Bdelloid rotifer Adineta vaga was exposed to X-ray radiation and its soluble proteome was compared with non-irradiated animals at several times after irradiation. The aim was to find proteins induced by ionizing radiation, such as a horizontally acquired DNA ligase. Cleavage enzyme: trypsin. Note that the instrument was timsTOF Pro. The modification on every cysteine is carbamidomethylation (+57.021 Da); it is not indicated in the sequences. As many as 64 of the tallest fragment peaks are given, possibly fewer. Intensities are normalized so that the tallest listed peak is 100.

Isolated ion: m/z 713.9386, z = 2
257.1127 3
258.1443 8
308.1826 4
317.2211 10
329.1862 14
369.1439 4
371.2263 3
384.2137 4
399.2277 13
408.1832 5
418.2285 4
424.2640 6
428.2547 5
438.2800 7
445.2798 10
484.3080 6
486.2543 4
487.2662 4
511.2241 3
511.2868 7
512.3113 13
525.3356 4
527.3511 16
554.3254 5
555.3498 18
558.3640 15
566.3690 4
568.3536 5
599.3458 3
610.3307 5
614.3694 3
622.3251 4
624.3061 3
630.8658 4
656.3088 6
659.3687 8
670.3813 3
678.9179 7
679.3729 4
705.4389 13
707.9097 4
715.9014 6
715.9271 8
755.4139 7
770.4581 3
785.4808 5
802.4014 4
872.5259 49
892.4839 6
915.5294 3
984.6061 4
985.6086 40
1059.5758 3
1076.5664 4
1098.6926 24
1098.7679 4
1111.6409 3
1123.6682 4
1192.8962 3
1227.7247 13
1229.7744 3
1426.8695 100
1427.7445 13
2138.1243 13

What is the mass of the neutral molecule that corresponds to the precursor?
1425.863 Da [(m/z − 1.00728) × 2].

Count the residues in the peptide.
The peptide is 13 residues long.

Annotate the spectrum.
y3 +GLK at 317.2211, y4 +Q at 445.2798, y5 +L at 558.3640, y7 +QV at 785.4808, y8 +S at 872.5259, y9 +L at 985.6086, y10 +L at 1098.6926, y11 +E at 1227.7247, y11^2 at 614.3694, b3 +AKE at 329.1862, b5 +LL at 555.3498, y4-NH3 at 428.2547, y9-H2O^2 at 484.3080, precursor at 1426.8695

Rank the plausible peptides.
1. AKELLSQVLQGLK [99%]

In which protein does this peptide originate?
Uncharacterized protein (EDS130_LOCUS30549, A0A815DYY5, Adineta ricciae), residues 52 to 64 (not unique: other genes encoding it, 1).